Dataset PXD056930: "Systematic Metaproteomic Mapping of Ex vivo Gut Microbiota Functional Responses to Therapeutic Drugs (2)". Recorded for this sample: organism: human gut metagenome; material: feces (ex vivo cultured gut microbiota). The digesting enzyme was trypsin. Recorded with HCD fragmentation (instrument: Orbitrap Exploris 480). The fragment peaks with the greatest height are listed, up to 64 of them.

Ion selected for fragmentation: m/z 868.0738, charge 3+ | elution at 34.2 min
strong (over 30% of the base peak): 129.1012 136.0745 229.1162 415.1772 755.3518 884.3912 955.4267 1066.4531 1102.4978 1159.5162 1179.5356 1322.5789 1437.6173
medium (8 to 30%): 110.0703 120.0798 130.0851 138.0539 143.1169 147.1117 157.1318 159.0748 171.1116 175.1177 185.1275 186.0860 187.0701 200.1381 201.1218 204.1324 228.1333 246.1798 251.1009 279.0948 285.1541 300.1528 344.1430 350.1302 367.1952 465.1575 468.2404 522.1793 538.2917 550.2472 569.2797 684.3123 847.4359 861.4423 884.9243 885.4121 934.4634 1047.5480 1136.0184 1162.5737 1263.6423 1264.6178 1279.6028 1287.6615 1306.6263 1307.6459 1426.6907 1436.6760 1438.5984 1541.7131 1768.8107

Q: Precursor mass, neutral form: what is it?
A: That works out to 2601.200 Da: (m/z − 1.00728) × 3.

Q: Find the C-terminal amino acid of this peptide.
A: K, lysine.

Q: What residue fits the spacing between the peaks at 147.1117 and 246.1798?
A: The residue mass of valine (V) is 99.0684, which matches the gap of 99.0681.

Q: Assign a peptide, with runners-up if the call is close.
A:
- IAM[+15.9949]GDC[+57.0215]AVNIDYTDTVDKATGEVK (0.99)

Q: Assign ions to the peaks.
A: y1 = 147.11 | y2 = 246.18 | y8 = 847.44 | y10 = 1047.55 | y11 = 1162.57 | y12 = 1263.64 | y13 = 1426.69 | y14 = 1541.71 | y16 = 1768.81 | y16++ = 884.92 | y17++ = 934.46 | y21++ = 1136.02 | b2 = 185.13 | y1-H2O = 129.10 | y1-NH3 = 130.09 | a2 = 157.13 | Y immonium = 136.07
Another precursor seems to contribute: ADIDYGFAEADTTYGK/2 at m/z 868.89, with b2 = 187.07 | y2 = 204.13 | b3 = 300.15 | y3 = 367.20 | b4 = 415.18 | y4 = 468.24 | y6 = 684.31 | y7 = 755.35 | y8 = 884.39 | y9 = 955.43 | y10 = 1102.50 | y11 = 1159.52 | y12 = 1322.58